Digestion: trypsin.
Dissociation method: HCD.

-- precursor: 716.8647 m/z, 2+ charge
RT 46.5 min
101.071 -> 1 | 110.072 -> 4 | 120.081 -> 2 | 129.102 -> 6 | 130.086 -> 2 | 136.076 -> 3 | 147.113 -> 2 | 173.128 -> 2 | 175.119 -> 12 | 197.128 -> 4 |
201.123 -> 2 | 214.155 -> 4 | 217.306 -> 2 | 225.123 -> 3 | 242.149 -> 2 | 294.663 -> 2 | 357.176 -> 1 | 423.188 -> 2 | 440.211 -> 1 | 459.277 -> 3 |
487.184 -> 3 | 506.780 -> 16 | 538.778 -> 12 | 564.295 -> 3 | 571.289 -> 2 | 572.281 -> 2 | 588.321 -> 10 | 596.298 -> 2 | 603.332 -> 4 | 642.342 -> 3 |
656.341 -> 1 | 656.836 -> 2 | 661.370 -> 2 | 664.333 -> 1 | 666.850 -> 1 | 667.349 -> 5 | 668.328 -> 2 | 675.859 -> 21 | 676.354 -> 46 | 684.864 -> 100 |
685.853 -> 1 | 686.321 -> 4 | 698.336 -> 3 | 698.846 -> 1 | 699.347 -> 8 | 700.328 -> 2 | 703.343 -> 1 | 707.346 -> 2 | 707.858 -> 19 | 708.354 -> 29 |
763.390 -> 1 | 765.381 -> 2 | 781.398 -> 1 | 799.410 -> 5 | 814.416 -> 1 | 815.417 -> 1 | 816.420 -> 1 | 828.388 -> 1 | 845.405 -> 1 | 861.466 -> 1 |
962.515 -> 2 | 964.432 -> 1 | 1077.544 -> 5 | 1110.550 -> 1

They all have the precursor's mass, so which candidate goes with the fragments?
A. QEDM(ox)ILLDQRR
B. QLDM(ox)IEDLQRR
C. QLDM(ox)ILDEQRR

C.

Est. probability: 0.99
What each peak is:
101.07 a1
175.12 y1
214.16 a2
225.12 b2-NH3
242.15 b2
357.18 b3
440.21 b4-CH4SO
459.28 y3
487.18 b4-NH3
506.78 y8-CH4SO 2+
538.78 y8 2+
564.30 y9-CH4SO 2+
571.29 y4-NH3
588.32 y4
596.30 y9 2+
684.86 parent-CH4SO 2+
686.32 y5-NH3
703.34 y5
707.86 parent-H2O 2+
708.35 parent-NH3 2+
799.41 y6-NH3
845.41 b7